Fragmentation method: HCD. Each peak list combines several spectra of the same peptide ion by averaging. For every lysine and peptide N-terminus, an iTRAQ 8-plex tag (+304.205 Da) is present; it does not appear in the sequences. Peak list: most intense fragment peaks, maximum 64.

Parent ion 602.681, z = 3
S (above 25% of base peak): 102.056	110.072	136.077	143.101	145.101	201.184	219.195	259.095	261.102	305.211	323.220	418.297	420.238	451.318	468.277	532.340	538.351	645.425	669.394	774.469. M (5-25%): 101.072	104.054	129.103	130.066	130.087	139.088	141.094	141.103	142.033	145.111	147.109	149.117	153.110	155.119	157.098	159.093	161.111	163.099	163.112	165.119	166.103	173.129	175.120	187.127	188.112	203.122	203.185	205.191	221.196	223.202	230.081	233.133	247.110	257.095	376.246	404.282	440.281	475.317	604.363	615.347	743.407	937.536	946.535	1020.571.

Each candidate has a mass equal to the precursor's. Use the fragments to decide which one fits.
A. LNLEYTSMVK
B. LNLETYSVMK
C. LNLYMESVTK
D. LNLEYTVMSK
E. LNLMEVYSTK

The answer is D. b and y ions with a match: 6 for A, 5 for B, 4 for C, 8 for D and 4 for E.

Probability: 99%
Peak annotations:
imm. E 102.056
imm. M 104.054
imm. Y 136.077
cleaved tag 305.211
b1+ 418.297
y1+ 451.318
b2+ 532.340
y2+ 538.351
b3+ 645.425
y3+ 669.394
b4+ 774.469
b5+ 937.536
b6-H2O+ 1020.571